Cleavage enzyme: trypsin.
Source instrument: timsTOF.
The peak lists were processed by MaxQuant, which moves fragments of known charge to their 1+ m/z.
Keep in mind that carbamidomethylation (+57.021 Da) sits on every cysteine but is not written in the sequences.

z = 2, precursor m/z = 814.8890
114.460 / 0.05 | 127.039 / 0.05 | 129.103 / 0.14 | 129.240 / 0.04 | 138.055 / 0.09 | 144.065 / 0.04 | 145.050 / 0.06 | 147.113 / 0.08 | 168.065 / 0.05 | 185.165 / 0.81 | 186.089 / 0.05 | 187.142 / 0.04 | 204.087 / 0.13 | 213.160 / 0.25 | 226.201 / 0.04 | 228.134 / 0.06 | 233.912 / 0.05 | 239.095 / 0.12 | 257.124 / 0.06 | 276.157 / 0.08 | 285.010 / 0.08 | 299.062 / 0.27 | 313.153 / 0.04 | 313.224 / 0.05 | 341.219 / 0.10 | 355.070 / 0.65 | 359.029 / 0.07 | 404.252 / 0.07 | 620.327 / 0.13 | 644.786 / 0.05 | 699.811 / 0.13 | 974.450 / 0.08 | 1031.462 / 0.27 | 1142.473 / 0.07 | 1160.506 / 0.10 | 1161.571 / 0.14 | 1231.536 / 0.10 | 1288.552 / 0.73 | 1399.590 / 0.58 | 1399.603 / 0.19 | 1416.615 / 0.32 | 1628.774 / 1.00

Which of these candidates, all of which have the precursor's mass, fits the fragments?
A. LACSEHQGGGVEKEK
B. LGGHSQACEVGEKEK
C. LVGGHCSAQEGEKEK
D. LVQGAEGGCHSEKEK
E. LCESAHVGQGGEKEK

Pick D, LVQGAEGGCHSEKEK. Matches (b and y ions) = 3 for A, 4 for B, 5 for C, 13 for D and 3 for E.

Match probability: 0.99
Fragment assignments: y1 +K (147.113) | y2 +E (276.157) | y3 +K (404.252) | y5 +SE (620.327) | y8 +GCH (974.450) | y9 +G (1031.462) | y10 +E (1160.506) | y11 +A (1231.536) | y12 +G (1288.552) | y12 2+ (644.786) | y13 +Q (1416.615) | b2 +LV (213.160) | b3 +Q (341.219) | y1-H2O (129.103) | y13-NH3 (1399.590) | y13-H2O 2+ (699.811) | a2 (185.165) | a3 (313.224) | prec (1628.774) | int. QG (186.089) | int. VQ (228.134) | int. QGA (257.124)